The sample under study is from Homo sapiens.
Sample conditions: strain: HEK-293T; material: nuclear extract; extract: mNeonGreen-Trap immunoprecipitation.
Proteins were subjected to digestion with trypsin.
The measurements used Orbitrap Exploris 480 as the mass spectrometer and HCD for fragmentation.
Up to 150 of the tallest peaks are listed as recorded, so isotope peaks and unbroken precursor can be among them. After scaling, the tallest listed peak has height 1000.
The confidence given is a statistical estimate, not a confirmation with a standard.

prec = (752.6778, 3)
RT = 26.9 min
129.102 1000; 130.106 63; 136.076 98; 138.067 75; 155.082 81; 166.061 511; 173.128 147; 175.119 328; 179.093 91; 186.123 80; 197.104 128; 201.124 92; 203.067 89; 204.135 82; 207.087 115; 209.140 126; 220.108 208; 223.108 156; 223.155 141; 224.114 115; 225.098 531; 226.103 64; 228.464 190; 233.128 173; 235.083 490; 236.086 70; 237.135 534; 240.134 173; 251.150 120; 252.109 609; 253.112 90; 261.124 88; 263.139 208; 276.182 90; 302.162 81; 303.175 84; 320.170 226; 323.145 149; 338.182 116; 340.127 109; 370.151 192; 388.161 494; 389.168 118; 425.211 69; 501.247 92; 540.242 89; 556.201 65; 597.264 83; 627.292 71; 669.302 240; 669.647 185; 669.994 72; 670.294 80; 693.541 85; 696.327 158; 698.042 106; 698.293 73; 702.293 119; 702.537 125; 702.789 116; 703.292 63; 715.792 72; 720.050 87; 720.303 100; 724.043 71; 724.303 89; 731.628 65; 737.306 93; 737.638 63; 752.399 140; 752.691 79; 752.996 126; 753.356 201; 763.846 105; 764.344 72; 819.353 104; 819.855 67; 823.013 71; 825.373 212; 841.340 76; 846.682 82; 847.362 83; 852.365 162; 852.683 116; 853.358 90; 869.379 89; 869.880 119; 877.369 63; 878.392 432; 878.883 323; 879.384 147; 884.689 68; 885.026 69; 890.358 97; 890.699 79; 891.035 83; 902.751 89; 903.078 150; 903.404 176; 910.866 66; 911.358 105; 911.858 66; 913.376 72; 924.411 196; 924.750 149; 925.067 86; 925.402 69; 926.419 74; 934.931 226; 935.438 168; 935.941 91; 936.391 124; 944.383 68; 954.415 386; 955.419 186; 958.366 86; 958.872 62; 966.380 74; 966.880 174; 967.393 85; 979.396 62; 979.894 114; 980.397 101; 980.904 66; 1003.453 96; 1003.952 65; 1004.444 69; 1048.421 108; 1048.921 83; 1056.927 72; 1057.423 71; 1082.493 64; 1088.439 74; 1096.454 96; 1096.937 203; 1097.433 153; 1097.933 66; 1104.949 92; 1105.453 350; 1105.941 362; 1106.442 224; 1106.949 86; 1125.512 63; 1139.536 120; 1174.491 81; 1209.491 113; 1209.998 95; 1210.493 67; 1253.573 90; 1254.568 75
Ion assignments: 136.076 imm. Y, 175.119 y1, 223.108 a2, 370.151 b3-H2O, 388.161 b3, 389.168 b3 M+1, 501.247 b4, 627.292 y10^2+, 696.327 y5, 763.846 y13^2+, 764.344 y13^2+ M+1, 819.353 y14-NH3^2+, 819.855 y14-NH3^2+ M+1, 825.373 y6, 869.379 y15-H2O^2+, 869.880 y15-NH3^2+, 878.392 y15^2+, 926.419 y16-NH3^2+, 934.931 y16^2+, 935.438 y16^2+ M+1, 935.941 y16^2+ M+2, 936.391 y7-H2O, 954.415 y7, 955.419 y7 M+1, 1003.453 b9, 1139.536 y9, 1253.573 y10, 1254.568 y10 M+1
Best candidate: SYHITQSGENGKEETQYER (confidence 98%)
Mods: none; Molecular formula: C94H142N28O37; Calculated monoisotopic mass: 2255.0091 Da; Error: +1.1 ppm; Cleavages seen: 9 of 18; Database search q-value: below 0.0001; Protein: Membrane-bound glycerophospholipid O-acyltransferase 2 (MBOAT2, Q6ZWT7); Protein positions: 206-224; Organism: Homo sapiens; Observed mass: 2255.012 Da